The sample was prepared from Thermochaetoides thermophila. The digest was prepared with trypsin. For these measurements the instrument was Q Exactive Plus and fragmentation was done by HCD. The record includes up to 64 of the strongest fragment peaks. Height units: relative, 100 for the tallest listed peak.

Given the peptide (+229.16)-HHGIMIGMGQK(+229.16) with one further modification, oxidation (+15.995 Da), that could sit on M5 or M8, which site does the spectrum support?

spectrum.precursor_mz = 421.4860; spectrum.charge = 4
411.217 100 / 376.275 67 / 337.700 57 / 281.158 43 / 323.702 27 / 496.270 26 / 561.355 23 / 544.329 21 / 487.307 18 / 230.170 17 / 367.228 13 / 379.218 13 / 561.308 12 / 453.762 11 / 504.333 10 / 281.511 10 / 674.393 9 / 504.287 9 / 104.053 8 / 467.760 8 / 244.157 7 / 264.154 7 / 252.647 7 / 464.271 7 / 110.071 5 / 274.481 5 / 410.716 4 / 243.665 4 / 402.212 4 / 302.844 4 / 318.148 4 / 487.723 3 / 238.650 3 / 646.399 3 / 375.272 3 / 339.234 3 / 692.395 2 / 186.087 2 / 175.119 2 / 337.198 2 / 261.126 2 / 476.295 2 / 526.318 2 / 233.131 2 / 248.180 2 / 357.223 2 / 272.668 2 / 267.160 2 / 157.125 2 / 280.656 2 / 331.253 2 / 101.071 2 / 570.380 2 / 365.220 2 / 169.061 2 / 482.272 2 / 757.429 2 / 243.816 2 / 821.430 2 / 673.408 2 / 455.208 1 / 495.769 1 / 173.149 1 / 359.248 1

b5++ at 411.217, b6++ at 467.760 and b7++ at 496.270 can be matched with the modification on M5, but not with it on M8. The site is M5, that is, (+229.16)-HHGIM(+15.99)IGMGQK(+229.16).

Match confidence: secure, 99%
Peak identities: [(101.071, "imm Q"), (104.053, "imm M"), (110.071, "imm H"), (186.087, "int(GQ)"), (230.170, "cleaved tag"), (233.131, "int(IM(+15.99)-CO)"), (244.157, "y2-NH3++"), (252.647, "b2++"), (261.126, "int(IM(+15.99))"), (272.668, "y3-NH3++"), (274.481, "b5+++"), (281.158, "b3++"), (318.148, "int(GIM(+15.99))"), (337.700, "b4++"), (339.234, "a1"), (359.248, "y1-NH3"), (367.228, "b1"), (376.275, "y1"), (402.212, "b5-H2O++"), (411.217, "b5++"), (455.208, "int(HGIM(+15.99))"), (467.760, "b6++"), (476.295, "a2"), (487.307, "y2-NH3"), (496.270, "b7++"), (504.287, "b2"), (504.333, "y2"), (544.329, "y3-NH3"), (561.308, "b3"), (561.355, "y3"), (646.399, "a4"), (674.393, "b4"), (692.395, "y4"), (757.429, "b5-CH4SO"), (821.430, "b5")]